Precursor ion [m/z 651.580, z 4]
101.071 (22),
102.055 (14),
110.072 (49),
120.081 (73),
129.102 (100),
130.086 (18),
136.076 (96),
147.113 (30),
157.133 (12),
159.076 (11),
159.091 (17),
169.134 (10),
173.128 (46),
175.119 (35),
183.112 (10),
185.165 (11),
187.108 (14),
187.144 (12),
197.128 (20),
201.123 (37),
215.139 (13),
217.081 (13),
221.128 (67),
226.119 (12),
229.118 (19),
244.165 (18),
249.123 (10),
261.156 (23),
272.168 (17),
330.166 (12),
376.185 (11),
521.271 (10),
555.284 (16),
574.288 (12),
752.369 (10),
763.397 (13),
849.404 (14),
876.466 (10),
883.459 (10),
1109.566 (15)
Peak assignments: [(147.113, "y1 +K"), (261.156, "y2 +N"), (376.185, "y3 +D"), (883.459, "y8"), (1109.566, "y10 +PE"), (555.284, "y10(2+)"), (249.123, "b2 +TF"), (129.102, "y1-H2O"), (130.086, "y1-NH3"), (763.397, "y14-H2O(2+)"), (521.271, "b9-H2O(2+)"), (221.128, "a2"), (159.076, "internal TG"), (173.128, "internal SI-CO"), (183.112, "internal SI-H2O"), (201.123, "internal SI"), (217.081, "internal ES"), (229.118, "internal ID"), (102.055, "imm(E)"), (110.072, "imm(H)"), (120.081, "imm(F)"), (136.076, "imm(Y)")]
Peptide candidates:
* TFPNHYSIVTGLYPESHGIIDNK isolated at M+1 (confidence 0.90)
Modified residues: none | Chemical formula: C119H176N30O36 | Monoisotopic mass: 2601.2864 Da | Explained intensity: 72% | Protein's organism: Homo sapiens | Residues the ladder does not order: T1-F2, P3-Y13, P14-E15, S16-I20

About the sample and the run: The sample is from Homo sapiens. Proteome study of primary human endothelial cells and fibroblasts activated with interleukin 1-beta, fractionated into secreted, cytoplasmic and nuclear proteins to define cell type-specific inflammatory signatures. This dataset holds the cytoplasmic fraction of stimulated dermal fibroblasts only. Conditions of this sample: material: primary fibroblasts; treatment: interleukin 1-beta; extract: cytoplasmic fraction; method: Q Exactive, data-dependent, label-free. The digest was prepared with trypsin. The technique used to fragment the peptides was HCD.